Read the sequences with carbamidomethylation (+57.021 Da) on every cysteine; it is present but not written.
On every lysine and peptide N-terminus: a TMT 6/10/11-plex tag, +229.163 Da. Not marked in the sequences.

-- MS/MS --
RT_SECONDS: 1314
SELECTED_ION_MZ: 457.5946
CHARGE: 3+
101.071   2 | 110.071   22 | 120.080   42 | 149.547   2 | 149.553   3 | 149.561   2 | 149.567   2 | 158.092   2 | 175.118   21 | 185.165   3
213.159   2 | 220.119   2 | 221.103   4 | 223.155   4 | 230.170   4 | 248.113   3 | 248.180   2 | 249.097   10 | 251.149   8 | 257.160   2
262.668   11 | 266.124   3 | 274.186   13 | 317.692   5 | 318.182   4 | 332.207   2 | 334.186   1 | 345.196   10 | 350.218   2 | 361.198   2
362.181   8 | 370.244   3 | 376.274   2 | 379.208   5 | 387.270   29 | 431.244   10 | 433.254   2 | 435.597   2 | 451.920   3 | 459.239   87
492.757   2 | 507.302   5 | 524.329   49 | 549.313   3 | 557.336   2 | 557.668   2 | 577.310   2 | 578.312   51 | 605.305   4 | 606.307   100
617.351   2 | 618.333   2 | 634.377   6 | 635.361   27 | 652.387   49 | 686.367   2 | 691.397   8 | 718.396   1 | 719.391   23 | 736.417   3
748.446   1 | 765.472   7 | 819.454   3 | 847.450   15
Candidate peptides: {"DNFIQHLVR": "99%"}
Modifications: only the fixed ones | Molecular formula: C59[13C]4H100N17[15N]O16 | Precursor mass error: -3.6 ppm | Bond coverage: 8 of 8 | Protein's organism: Chaetomium thermophilum | Observed mass: 1369.762 Da | Residues the ladder does not order: none
Assignments: y1 +R = 175.118 | y2 +V = 274.186 | y3 +L = 387.270 | y4 +H = 524.329 | y4++ = 262.668 | y5 +Q = 652.387 | y6 +I = 765.472 | b1 +D = 345.196 | b2 +N = 459.239 | b3 +F = 606.307 | b4 +I = 719.391 | b5 +Q = 847.450 | b6++ +H = 492.757 | y1-NH3 = 158.092 | y2-NH3 = 257.160 | y3-NH3 = 370.244 | y4-NH3 = 507.302 | y5-NH3 = 635.361 | y5-NH3++ = 318.182 | y6-NH3 = 748.446 | a2 = 431.244 | a3 = 578.312 | a4 = 691.397 | a5 = 819.454 | precursor-NH3+++ = 451.920 | internal LV-CO = 185.165 | internal LV = 213.159 | internal HL-CO = 223.155 | internal HL = 251.149 | internal QH = 266.124 | internal HLV = 350.218 | internal IQH = 379.208 | immonium Q = 101.071 | immonium H = 110.071 | immonium F = 120.080 | intact tag = 230.170

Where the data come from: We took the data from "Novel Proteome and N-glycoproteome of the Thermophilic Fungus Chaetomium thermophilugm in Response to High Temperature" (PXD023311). Species sampled: Thermochaetoides thermophila. Sample conditions: strain: CGMCC 3.17990; material: mycelium; medium: CCM medium; time: 3 days growth; temperature: 30, 50 and 55 °C mixed in one TMT set; fraction: 17. Digested with trypsin. Data were collected with HCD fragmentation on Q Exactive Plus.